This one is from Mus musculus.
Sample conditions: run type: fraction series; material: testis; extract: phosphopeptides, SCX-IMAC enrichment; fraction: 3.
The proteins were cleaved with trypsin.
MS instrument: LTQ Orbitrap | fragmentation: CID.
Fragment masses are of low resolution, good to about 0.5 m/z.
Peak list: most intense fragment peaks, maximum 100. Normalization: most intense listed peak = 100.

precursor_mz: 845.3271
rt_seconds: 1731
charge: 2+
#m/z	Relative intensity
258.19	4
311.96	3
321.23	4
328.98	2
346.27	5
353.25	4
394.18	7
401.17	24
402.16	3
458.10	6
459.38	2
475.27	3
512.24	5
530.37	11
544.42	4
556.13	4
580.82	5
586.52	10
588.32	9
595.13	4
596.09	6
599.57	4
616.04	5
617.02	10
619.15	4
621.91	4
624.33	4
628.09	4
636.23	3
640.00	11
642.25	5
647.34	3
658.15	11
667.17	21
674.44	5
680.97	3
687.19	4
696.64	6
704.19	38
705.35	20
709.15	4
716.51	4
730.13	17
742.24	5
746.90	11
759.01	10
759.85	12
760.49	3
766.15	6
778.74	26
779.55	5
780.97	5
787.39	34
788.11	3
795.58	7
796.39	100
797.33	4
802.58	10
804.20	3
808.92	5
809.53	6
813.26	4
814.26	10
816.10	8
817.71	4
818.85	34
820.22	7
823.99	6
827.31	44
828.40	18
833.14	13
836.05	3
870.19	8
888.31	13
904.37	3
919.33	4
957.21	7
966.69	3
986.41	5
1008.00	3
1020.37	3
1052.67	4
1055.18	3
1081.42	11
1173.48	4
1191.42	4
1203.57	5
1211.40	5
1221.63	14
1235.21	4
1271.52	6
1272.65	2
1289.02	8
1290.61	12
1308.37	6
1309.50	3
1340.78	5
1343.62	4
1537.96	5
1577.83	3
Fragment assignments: 401.17 -> y3+ | 530.37 -> y4+ | 617.02 -> y5+ | 704.19 -> y6+ | 833.14 -> y7+ | 904.37 -> y8+ | 1221.63 -> y11+ | 1308.37 -> y12+ | 556.13 -> b5+ | 986.41 -> b9+ | 512.24 -> y4-H2O+ | 687.19 -> y6-NH3+ | 458.10 -> b5-H3PO4+ | 759.01 -> b8-H3PO4+ | 888.31 -> b9-H3PO4+ | 1191.42 -> b12-H3PO4+ | 796.39 -> precursor-H3PO4++ | 402.16 -> y3+ M+1 | 705.35 -> y6+ M+1 | 1309.50 -> y12+ M+1
Best match: S(ph)LTSSDDAESSEPER (0.90); or SLTS(ph)SDDAESSEPER (0.05)
Modified residues: phosphorylation on S1 | Formula: C62H101N18O35P | Calculated monoisotopic mass: 1688.6414 Da | Backbone bonds with an ion: 9 of 14 | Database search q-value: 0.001 | Source protein: Biorientation of chromosomes in cell division protein 1-like 1 (Bod1l, E9Q6J5) | Precursor neutral mass: 1688.640 Da | Residues the ladder does not order: S1-T3, P13-R15